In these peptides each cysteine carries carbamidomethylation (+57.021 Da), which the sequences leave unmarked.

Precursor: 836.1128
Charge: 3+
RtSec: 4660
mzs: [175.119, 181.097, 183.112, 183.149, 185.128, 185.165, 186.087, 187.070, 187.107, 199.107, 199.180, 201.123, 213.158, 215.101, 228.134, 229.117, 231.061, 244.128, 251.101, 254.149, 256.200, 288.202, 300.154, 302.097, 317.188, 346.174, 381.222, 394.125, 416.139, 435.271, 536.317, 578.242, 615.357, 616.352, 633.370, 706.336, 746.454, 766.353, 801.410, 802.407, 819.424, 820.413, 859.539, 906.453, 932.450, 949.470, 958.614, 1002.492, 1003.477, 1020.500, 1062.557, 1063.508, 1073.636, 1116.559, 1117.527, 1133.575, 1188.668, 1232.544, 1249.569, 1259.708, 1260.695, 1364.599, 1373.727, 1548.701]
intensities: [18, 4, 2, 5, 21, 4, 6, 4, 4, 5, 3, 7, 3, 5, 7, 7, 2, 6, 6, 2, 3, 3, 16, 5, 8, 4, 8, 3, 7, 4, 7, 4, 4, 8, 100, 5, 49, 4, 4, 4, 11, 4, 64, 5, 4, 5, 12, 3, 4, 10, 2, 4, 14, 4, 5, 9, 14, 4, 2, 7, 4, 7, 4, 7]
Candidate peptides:
1) ALDYDKLSNLNADDVLLPTFLR (confidence 99%)
Modified residues: none
Elemental formula: C113H180N28O36
Monoisotopic mass: 2505.3115 Da
Intensity explained: 88%
Cleavages seen: 19 of 21
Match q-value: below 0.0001
Precursor neutral mass: 2505.317 Da
Annotation: y1 at 175.119 | PT-H2O internal at 181.097 | LS-H2O internal at 183.112 | b2 at 185.128 | VL-CO internal at 185.165 | NA internal at 186.087 | AD internal at 187.070 | DV-CO internal at 187.107 | PT internal at 199.107 | LS internal at 201.123 | VL internal at 213.158 | DV internal at 215.101 | NL internal at 228.134 | LD internal at 229.117 | DD internal at 231.061 | DK internal at 244.128 | y2 at 288.202 | b3 at 300.154 | ADD internal at 302.097 | y5++ at 317.188 | PTF internal at 346.174 | DYD internal at 394.125 | NADD internal at 416.139 | y3 at 435.271 | y4 at 536.317 | b5 at 578.242 | y5-H2O at 615.357 | y5-NH3 at 616.352 | y5 at 633.370 | b6 at 706.336 | y6 at 746.454 | b14-NH3++ at 766.353 | b7-H2O at 801.410 | b7-NH3 at 802.407 | b7 at 819.424 | y7 at 859.539 | b8 at 906.453 | y8 at 958.614 | b9-H2O at 1002.492 | b9-NH3 at 1003.477 | b9 at 1020.500 | y9 at 1073.636 | b10-NH3 at 1116.559 | b10 at 1133.575 | y10 at 1188.668 | y11 at 1259.708 | y12 at 1373.727 | b14 at 1548.701

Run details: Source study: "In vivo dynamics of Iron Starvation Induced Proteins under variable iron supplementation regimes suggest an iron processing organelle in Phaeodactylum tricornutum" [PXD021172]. organism=Phaeodactylum tricornutum. Sample details: material: cells. Enzyme used for proteolysis: trypsin. Spectra from Q Exactive Plus.